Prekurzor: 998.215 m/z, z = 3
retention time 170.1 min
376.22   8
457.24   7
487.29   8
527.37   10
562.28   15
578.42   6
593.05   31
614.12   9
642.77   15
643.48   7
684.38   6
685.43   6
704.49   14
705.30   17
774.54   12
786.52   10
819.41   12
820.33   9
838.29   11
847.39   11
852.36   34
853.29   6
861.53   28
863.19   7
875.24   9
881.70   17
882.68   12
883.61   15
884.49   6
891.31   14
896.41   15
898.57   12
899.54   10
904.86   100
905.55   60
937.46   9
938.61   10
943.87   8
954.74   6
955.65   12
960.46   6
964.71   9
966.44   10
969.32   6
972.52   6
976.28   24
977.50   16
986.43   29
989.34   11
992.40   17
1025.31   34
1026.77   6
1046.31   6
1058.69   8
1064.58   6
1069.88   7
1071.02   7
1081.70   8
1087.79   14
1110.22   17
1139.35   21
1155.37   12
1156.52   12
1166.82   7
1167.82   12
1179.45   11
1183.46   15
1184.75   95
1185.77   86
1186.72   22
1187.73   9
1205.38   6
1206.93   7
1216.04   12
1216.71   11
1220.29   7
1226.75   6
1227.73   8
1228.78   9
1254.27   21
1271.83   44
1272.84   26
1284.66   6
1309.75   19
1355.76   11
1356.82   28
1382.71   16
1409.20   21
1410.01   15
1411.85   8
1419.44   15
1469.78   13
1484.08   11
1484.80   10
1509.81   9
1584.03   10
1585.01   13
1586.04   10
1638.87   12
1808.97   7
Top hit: [TMT6plex]-AGQ[Deamidated]VVTIWAAGAGATHSPPTDLVWK[TMT6plex]
Confidence: 0.90
Chemical formula: C132[13C]8H216N32[15N]2O38; Monoisotopic mass: 2991.6224 Da; Backbone bonds with an ion: 15 of 24; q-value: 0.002; Protein's organism: Homo sapiens; Observed mass: 2991.623 Da; Order not fixed by the main ion series: G2-Q3, V4-T6, I7-W8, G13-A14, P19-D21, L22-V23
Assignments: 376.22 y1 | 487.29 b3 | 562.28 y2 | 593.05 y8 2+ | 643.48 y3-H2O | 774.54 y4 | 786.52 b6 | 819.41 y13 2+ | 861.53 b16 2+ | 881.70 b7-H2O | 882.68 b7-H2O 13C | 883.61 y15 2+ | 898.57 y24 3+ | 904.86 b17 2+ | 954.74 y17 2+ | 972.52 y6-H2O | 992.40 parent-H2O 3+ | 1087.79 y7 | 1110.22 b21 2+ | 1167.82 y8-NH3 | 1184.75 y8 | 1185.77 y8 13C | 1227.73 b10 | 1271.83 y9 | 1272.84 y9 13C | 1284.66 b11 | 1355.76 b12 | 1484.08 b14 | 1509.81 y11 | 1585.01 b15 | 1586.04 b15 13C | 1808.97 b17

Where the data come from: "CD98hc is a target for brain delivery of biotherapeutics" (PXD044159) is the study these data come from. Species sampled: Homo sapiens. Protease: trypsin. Data were collected with CID fragmentation on Orbitrap Fusion. Fragment masses are of low resolution, good to about 0.5 m/z.